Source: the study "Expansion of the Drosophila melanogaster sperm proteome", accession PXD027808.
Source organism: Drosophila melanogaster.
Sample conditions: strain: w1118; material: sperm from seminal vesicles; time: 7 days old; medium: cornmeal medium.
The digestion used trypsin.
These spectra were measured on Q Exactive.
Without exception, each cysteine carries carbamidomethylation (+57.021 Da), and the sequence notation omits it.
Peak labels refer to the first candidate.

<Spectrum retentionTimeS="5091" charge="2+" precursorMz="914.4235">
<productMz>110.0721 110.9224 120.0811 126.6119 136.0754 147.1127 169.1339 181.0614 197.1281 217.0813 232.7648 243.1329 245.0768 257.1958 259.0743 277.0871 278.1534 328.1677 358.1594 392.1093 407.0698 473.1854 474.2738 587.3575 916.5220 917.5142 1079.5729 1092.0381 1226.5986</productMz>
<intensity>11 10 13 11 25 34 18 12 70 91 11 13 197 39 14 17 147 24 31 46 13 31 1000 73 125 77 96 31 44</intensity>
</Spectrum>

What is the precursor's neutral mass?
1826.832 Da, where the mass equals 2 times (m/z − 1.00728).

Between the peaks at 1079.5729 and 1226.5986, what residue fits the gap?
The gap comes to 147.0257. The residue that fits is methionine (M) with oxidation, residue mass 147.0354.

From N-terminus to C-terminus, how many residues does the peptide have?
A total of 15 residues.

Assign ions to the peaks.
147.1127 is y1, 278.1534 is y2, 474.2738 is y4, 587.3575 is y5, 916.5220 is y8, 1079.5729 is y9, 1226.5986 is y10, 245.0768 is b2, 358.1594 is b3, 473.1854 is b4, 217.0813 is a2, 169.1339 is internal PV-28, 197.1281 is internal PV, 243.1329 is internal EL, 259.0743 is internal EM[Oxidation]-18, 277.0871 is internal EM[Oxidation], 328.1677 is internal PVM, 392.1093 is internal DEM[Oxidation], 136.0754 is immonium Y

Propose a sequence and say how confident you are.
{"DELDEM[Oxidation]YSELIPVMK": 0.99}